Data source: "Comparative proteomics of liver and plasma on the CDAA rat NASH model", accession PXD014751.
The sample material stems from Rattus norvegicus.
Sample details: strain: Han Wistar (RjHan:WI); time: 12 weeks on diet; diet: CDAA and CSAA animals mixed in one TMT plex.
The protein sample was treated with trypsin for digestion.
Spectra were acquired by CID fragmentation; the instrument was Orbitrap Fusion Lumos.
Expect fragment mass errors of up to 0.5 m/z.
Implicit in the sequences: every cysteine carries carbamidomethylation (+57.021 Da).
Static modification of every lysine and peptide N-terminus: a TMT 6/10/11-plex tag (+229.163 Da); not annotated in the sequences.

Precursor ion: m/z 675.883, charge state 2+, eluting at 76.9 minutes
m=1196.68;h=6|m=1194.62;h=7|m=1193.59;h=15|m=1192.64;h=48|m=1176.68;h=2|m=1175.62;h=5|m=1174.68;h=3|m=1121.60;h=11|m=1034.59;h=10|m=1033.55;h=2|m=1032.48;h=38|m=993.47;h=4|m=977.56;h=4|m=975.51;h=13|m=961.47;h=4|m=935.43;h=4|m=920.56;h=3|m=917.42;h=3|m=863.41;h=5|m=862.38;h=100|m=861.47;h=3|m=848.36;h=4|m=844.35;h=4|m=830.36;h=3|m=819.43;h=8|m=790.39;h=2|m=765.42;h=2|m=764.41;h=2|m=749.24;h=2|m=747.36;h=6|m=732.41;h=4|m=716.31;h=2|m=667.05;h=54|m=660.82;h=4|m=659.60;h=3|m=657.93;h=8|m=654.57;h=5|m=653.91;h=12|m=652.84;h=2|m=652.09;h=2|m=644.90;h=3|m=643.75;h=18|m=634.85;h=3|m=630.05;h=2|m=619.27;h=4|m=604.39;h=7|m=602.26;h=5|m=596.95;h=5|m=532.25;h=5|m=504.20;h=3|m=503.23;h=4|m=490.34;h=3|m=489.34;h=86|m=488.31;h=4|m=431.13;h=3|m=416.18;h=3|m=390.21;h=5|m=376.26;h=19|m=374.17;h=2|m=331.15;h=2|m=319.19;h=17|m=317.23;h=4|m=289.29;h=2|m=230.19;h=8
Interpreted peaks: y1 +K at 376.26 | y2 +I at 489.34 | y3 +D at 604.39 | y4 +Q at 732.41 | y5 +S at 819.43 | y6 +T at 920.56 | y7 +G at 977.56 | y8 +G at 1034.59 | b1 +S at 317.23 | b2 +G at 374.17 | b3 +G at 431.13 | b4 +T at 532.25 | b5 +S at 619.27 | b6 +Q at 747.36 | b7 +D at 862.38 | b8 +I at 975.51 | b7-H2O at 844.35 | prec-H2O++ at 667.05 | y2 isotope at 490.34 | b7 isotope at 863.41
Sequence: SGGTSQDIK (confidence 99%)
Formula: C51[13C]8H101N13[15N]2O20 | Calculated monoisotopic mass: 1349.7556 Da | Share of listed intensity explained: 54% | Backbone bonds with an ion: 8 of 8